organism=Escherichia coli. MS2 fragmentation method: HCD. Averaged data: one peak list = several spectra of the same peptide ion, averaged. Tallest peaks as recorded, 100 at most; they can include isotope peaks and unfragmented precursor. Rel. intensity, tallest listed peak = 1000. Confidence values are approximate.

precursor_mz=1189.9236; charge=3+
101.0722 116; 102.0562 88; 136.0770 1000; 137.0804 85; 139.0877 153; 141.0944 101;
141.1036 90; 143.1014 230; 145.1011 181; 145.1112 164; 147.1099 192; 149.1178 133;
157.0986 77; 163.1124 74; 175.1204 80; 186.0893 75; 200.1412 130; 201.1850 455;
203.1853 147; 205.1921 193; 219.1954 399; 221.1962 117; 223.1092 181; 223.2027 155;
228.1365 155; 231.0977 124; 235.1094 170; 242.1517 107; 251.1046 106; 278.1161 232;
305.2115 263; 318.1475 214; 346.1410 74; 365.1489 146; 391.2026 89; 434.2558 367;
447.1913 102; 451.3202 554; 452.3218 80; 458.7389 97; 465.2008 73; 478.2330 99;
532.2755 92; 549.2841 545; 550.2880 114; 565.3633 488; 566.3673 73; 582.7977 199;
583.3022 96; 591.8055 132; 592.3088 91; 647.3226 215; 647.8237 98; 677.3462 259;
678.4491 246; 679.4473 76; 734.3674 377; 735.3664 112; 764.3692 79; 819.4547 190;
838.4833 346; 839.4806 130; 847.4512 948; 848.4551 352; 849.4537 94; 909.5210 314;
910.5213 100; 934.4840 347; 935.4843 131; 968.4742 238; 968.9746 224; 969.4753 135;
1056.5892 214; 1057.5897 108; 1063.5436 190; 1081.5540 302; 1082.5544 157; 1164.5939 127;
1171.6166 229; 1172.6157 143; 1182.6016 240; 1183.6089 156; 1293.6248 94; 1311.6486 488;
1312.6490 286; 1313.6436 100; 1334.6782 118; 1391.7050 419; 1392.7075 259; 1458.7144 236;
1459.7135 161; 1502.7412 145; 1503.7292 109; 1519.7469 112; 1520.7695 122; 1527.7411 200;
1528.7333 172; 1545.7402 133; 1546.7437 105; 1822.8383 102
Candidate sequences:
1. [+304.2054]-EDQGISFTEFSYNLLQGYDFAC[+57.0215]LNK[+304.2054]	very strong
PTMs: an iTRAQ 8-plex tag on the N-terminus, carbamidomethylation on C22 and an iTRAQ 8-plex tag on K25
Elemental formula: C147[13C]14H239N37[15N]2O50S
Share of listed intensity explained: 75%
Annotation:
  101.0722 Q immonium
  102.0562 E immonium
  136.0770 Y immonium
  137.0804 Y immonium isotope
  186.0893 internal QG
  200.1412 internal NL-CO
  223.1092 internal SY-CO
  228.1365 internal NL
  231.0977 internal TE
  235.1094 internal SF
  242.1517 internal LQ
  251.1046 internal SY
  278.1161 internal YN
  305.2115 tag ion
  365.1489 internal SYN
  391.2026 internal YNL
  434.2558 b1
  451.3202 y1
  452.3218 y1 isotope
  465.2008 internal SFTE
  478.2330 internal SYNL
  549.2841 b2
  550.2880 b2 isotope
  565.3633 y2
  566.3673 y2 isotope
  677.3462 b3
  678.4491 y3
  679.4473 y3 isotope
  734.3674 b4
  735.3664 b4 isotope
  819.4547 a5
  838.4833 y4
  839.4806 y4 isotope
  847.4512 b5
  848.4551 b5 isotope
  849.4537 b5 2nd isotope
  909.5210 y5
  910.5213 y5 isotope
  934.4840 b6
  935.4843 b6 isotope
  1056.5892 y6
  1057.5897 y6 isotope
  1063.5436 b7-H2O
  1081.5540 b7
  1082.5544 b7 isotope
  1164.5939 b8-H2O
  1171.6166 y7
  1172.6157 y7 isotope
  1182.6016 b8
  1183.6089 b8 isotope
  1293.6248 b9-H2O
  1311.6486 b9
  1312.6490 b9 isotope
  1313.6436 b9 2nd isotope
  1334.6782 y8
  1391.7050 y9
  1392.7075 y9 isotope
  1458.7144 b10
  1459.7135 b10 isotope
  1502.7412 y10-NH3
  1503.7292 y10-NH3 isotope
  1519.7469 y10
  1520.7695 y10 isotope
  1527.7411 b11-H2O
  1528.7333 b11-H2O isotope
  1545.7402 b11
  1546.7437 b11 isotope
  1822.8383 b13